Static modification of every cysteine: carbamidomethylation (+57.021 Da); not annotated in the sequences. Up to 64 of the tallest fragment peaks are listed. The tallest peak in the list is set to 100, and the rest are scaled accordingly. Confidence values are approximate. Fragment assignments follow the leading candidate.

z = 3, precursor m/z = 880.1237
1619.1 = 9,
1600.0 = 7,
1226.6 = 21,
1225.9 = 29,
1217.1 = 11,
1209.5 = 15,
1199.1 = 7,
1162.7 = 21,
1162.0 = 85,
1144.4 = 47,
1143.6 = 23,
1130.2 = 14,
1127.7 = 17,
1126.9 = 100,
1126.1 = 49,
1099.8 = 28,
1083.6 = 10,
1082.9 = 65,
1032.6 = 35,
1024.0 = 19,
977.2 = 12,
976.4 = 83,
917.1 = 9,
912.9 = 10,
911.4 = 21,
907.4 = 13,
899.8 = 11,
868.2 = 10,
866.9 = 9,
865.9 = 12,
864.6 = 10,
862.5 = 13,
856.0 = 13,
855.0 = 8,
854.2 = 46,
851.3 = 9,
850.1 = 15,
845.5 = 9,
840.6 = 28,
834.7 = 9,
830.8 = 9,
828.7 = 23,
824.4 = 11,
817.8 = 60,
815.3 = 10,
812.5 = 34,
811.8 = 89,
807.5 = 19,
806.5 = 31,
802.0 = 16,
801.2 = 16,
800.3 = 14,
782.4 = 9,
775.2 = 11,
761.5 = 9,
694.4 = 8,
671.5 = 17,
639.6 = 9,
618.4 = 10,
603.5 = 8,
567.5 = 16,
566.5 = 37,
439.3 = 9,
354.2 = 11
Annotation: {"354.2": "y3", "566.5": "y5", "694.4": "y6", "639.6": "y11++", "854.2": "y15++", "911.4": "y16++", "1082.9": "y19++", "1126.1": "y20++", "1162.0": "y21++", "775.2": "y21+++", "1225.9": "y22++", "817.8": "y22+++", "1619.1": "b15", "828.7": "b23+++", "671.5": "b7-H2O", "1143.6": "b11-H2O or b21++", "567.5": "y5 M+1"}
Matches:
#1 STQASTLELTEISKENVLKPDTPH: confident
Modified residues: none
Calculated mass: 2637.3497 Da
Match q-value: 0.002
Observed mass: 2637.349 Da
Peptide ends: one end was not made by the enzyme

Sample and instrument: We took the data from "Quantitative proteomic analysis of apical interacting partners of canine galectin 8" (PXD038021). The origin of the sample is Canis lupus familiaris. Experimental condition: treatment: GST-galectin 8 pull-down; extract: apical biotinylation and two-step affinity purification. Peptides were generated by digestion with trypsin. Instrument: LTQ Orbitrap Elite (fragmentation by CID). Expect fragment mass errors of up to 0.5 m/z.